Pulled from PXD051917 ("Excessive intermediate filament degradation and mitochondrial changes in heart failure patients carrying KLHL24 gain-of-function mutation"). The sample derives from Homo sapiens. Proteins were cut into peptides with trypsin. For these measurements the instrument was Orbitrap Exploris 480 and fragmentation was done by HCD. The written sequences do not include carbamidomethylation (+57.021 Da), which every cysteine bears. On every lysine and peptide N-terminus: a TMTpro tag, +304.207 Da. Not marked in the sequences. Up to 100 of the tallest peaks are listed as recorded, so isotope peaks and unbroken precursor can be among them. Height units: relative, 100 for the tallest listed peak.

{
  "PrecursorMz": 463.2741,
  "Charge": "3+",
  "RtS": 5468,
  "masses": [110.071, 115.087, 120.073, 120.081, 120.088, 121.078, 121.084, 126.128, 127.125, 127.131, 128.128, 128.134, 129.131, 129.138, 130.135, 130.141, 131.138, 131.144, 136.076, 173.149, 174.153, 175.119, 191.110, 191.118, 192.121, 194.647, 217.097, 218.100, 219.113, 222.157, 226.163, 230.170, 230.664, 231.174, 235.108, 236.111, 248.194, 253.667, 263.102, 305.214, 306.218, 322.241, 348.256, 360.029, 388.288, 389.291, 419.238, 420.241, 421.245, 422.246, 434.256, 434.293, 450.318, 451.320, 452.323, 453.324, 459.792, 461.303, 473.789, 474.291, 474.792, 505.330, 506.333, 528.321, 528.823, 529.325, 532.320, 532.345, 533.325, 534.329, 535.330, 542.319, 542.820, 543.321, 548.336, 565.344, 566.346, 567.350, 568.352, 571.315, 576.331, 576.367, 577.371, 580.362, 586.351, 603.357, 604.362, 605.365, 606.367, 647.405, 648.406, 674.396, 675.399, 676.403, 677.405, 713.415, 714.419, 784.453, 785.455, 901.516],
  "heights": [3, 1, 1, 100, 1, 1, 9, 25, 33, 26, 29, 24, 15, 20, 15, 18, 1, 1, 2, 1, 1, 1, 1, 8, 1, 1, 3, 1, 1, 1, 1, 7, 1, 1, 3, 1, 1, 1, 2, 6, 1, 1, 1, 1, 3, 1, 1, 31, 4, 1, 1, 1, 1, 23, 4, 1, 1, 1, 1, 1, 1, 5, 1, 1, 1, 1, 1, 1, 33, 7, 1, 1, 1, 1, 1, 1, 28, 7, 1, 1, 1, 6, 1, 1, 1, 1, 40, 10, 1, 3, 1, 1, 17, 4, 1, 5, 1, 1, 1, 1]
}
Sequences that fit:
#1 DLAAFDK, 99%
Mods: only the fixed ones
Formula: C51[13C]14H104N10[15N]4O18
Calculated monoisotopic mass: 1386.8004 Da
Matched intensity: 93%
From protein: Leukotriene A-4 hydrolase (LTA4H, P09960)
Location: 574-580
Taxon: Homo sapiens
Measured neutral mass: 1386.800 Da
Peak labels: 120.08 -> immonium F | 121.08 -> immonium F iso1 | 126.13 -> reporter ion | 127.13 -> reporter ion | 127.13 -> reporter ion | 128.13 -> reporter ion | 128.13 -> reporter ion | 129.13 -> reporter ion | 129.14 -> reporter ion | 130.14 -> reporter ion | 130.14 -> reporter ion | 131.14 -> reporter ion | 131.14 -> reporter ion | 191.12 -> int. AF-CO | 192.12 -> int. AF-CO iso1 | 219.11 -> int. AF | 226.16 -> y1^2 | 235.11 -> int. FD-CO | 236.11 -> int. FD-CO iso1 | 263.10 -> int. FD | 305.21 -> whole tag | 306.22 -> whole tag iso1 | 419.24 -> y5-H2O^2 | 420.24 -> b1 | 421.25 -> b1 iso1 | 422.25 -> b1 iso2 | 434.29 -> y1-NH3 | 451.32 -> y1 | 452.32 -> y1 iso1 | 453.32 -> y1 iso2 | 505.33 -> a2 | 506.33 -> a2 iso1 | 533.33 -> b2 | 534.33 -> b2 iso1 | 535.33 -> b2 iso2 | 548.34 -> y2-H2O | 566.35 -> y2 | 567.35 -> y2 iso1 | 568.35 -> y2 iso2 | 576.37 -> a3 | 577.37 -> a3 iso1 | 586.35 -> b3-H2O | 604.36 -> b3 | 605.37 -> b3 iso1 | 606.37 -> b3 iso2 | 647.41 -> a4 | 648.41 -> a4 iso1 | 675.40 -> b4 | 676.40 -> b4 iso1 | 677.41 -> b4 iso2 | 713.42 -> y3 | 714.42 -> y3 iso1 | 784.45 -> y4 | 785.46 -> y4 iso1